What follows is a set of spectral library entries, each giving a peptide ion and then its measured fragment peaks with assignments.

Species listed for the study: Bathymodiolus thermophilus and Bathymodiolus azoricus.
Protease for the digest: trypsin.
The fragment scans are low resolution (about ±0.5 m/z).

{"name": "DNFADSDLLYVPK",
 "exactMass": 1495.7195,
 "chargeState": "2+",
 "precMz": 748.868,
 "masses": [819.1, 883.1, 821.9, 1253.5, 1049.3, 731.4, 884.2, 1200.6, 939.6, 1199.6, 600.6, 739.8, 1154.4, 1254.5, 613.0, 343.3, 1120.6, 864.7, 730.5, 991.5, 1201.7, 737.0, 887.3, 650.5, 506.4, 244.2, 1155.6, 934.5, 889.6, 599.3, 634.5, 888.4, 874.2, 488.4, 1050.3, 989.6, 885.1, 675.6, 712.4, 732.5, 713.4, 703.6, 1235.7, 847.6, 740.5, 727.2, 714.4, 663.7, 701.7, 878.6, 649.3, 990.7, 616.4, 1013.5, 1005.6, 699.1, 601.4, 966.5, 827.5, 1137.5, 834.8, 1012.8, 1121.6, 704.5],
 "heights": [100, 62, 56, 52, 49, 47, 45, 44, 42, 39, 37, 37, 34, 31, 29, 25, 25, 24, 23, 23, 23, 22, 21, 21, 21, 20, 19, 18, 18, 17, 17, 17, 17, 16, 16, 16, 16, 15, 15, 15, 15, 15, 15, 14, 13, 13, 13, 13, 13, 13, 12, 12, 12, 12, 12, 12, 11, 11, 11, 11, 11, 11, 11, 10],
 "ion": ["", "", "", "b11", "y9", "", "", "", "", "", "", "prec-H2O^2", "b10", "b11 13C", "", "y3", "y10", "", "", "b9", "", "", "", "", "y4", "y2", "b10 13C", "y8", "", "", "y11^2", "", "", "y4-H2O", "y9 13C", "", "", "", "", "", "", "", "b11-H2O", "y7", "", "", "", "", "", "b8", "", "", "", "", "", "", "", "", "", "b10-NH3", "", "", "y10 13C", ""]}
Chance of being right: 0.99

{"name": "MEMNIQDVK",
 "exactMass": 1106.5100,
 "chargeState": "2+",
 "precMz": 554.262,
 "masses": [847.5, 261.1, 848.5, 489.3, 716.4, 545.5, 602.3, 862.4, 361.3, 976.5, 233.1, 717.5, 246.2, 619.3, 536.4, 977.5, 392.3, 747.4, 506.2, 424.4, 961.5, 471.4, 863.4, 537.3, 603.4, 546.3, 490.3, 730.3, 530.4, 944.4, 574.2, 488.5, 262.2, 188.1, 620.4, 845.5, 830.4, 244.2, 945.5, 472.2, 962.4, 829.4, 591.4, 243.2, 362.4, 748.5, 507.4, 987.5, 731.3, 215.1, 247.4, 393.4, 228.2, 592.3, 526.2, 831.5, 375.3, 170.1, 480.1, 700.4, 892.7, 849.6, 958.5],
 "heights": [100, 42, 42, 31, 28, 22, 19, 16, 15, 15, 12, 12, 12, 10, 9, 9, 9, 8, 7, 7, 6, 6, 5, 5, 5, 5, 5, 5, 4, 4, 4, 4, 4, 4, 4, 4, 3, 3, 3, 3, 3, 2, 2, 2, 2, 2, 2, 2, 2, 2, 1, 1, 1, 1, 1, 1, 1, 1, 1, 1, 1, 1, 1],
 "ion": ["y7", "b2", "y7 13C", "y4", "y6", "prec-H2O^2", "y5", "b7", "y3", "y8", "a2", "y6 13C", "y2", "b5", "", "y8 13C", "b3", "b6", "b4", "y7^2", "b8", "y4-H2O", "b7 13C", "", "y5 13C", "", "y4 13C", "b6-NH3", "", "b8-NH3", "", "", "", "", "b5 13C", "b7-NH3", "y7-NH3", "", "b8-NH3 13C", "", "b8 13C", "y7-H2O", "a5", "b2-H2O", "y3 13C", "b6 13C", "", "", "b6-NH3 13C", "", "", "b3 13C", "", "", "", "y7-NH3 13C", "", "", "", "", "", "", ""]}
Chance of being right: 0.99